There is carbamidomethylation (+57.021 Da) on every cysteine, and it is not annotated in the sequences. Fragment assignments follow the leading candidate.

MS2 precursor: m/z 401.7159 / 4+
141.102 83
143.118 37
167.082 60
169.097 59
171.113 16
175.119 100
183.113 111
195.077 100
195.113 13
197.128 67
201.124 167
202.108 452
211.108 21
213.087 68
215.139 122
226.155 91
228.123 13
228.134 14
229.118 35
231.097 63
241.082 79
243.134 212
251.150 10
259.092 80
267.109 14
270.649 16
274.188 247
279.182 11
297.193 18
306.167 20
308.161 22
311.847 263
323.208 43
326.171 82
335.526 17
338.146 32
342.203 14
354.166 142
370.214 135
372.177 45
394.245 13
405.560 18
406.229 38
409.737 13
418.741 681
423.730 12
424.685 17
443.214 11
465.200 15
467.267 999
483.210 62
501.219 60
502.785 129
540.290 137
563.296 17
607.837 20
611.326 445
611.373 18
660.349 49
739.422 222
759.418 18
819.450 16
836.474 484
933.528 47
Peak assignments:
175.119	y1
274.188	y2
540.290	y4
270.649	y4++
611.326	y5
306.167	y5++
739.422	y6
370.214	y6++
836.474	y7
418.741	y7++
933.528	y8
467.267	y8++
311.847	y8+++
502.785	y9++
335.526	y9+++
259.092	b2
372.177	b3
501.219	b4
819.450	y7-NH3
409.737	y7-H2O++
607.837	y11-H2O++
241.082	b2-H2O
354.166	b3-H2O
483.210	b4-H2O
231.097	a2
141.102	AP-CO internal
143.118	VA-CO internal
169.097	AP internal
171.113	VA internal
195.113	PP internal
201.124	EV-CO internal
211.108	EV-H2O internal
215.139	EI-CO internal
226.155	PK internal
229.118	EV internal
243.134	EI internal
267.109	HE internal
297.193	PKA internal
323.208	PPK internal
338.146	AHE internal
342.203	IEV internal
394.245	APPK internal
563.296	PKAHE internal
660.349	PPKAHE internal
ID: EEIEVAPPKAHEVR
Est. probability: 0.99
Could also be: -
Monoisotopic mass: 1602.8366 Da
Intensity explained: 83%
Bonds covered: 11 of 13
Species: Mus musculus
Order not shown by the fragments: H11-E12

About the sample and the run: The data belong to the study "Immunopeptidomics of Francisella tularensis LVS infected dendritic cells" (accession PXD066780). Enzyme: none (no digestion step). Acquisition instrument: Q Exactive.